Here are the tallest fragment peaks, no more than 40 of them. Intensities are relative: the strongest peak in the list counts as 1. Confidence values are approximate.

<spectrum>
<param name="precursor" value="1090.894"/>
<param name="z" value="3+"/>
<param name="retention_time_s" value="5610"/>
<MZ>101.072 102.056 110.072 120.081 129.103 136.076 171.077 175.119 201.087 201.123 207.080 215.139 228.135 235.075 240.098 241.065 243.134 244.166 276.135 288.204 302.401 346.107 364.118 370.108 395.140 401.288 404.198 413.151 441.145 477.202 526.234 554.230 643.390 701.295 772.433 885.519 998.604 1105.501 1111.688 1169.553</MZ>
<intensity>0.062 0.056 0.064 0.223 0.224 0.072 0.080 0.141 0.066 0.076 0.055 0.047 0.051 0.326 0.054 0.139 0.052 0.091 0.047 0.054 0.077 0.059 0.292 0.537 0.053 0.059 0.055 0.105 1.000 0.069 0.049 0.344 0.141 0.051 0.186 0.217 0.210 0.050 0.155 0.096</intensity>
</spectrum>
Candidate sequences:
1. M(ox)SELEQQVVDLEEENQK(gg)LLLENQLLR 90%
Mods: oxidation on M1 and a diglycine remnant of ubiquitin on K17
Elemental formula: C138H232N38O51S
Monoisotopic mass: 3269.6449 Da
From protein: X-box-binding protein 1 (XBP1, P17861)
Location: 95-120
Precursor neutral mass: 3269.660 Da
Explained peaks: 175.119: y1+, 288.204: y2+, 401.288: y3+, 643.390: y5+, 772.433: y6+, 885.519: y7+, 998.604: y8+, 1111.688: y9+, 235.075: b2+, 364.118: b3+, 477.202: b4+, 171.077: b2-CH4SO+, 346.107: b3-H2O+, 207.080: a2+, 101.072: Imm-Q, 102.056: Imm-E

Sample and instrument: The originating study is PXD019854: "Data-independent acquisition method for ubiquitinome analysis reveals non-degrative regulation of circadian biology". The sample was obtained from Homo sapiens. Protein cleavage by trypsin. Fragmentation by HCD; spectra measured on Q Exactive.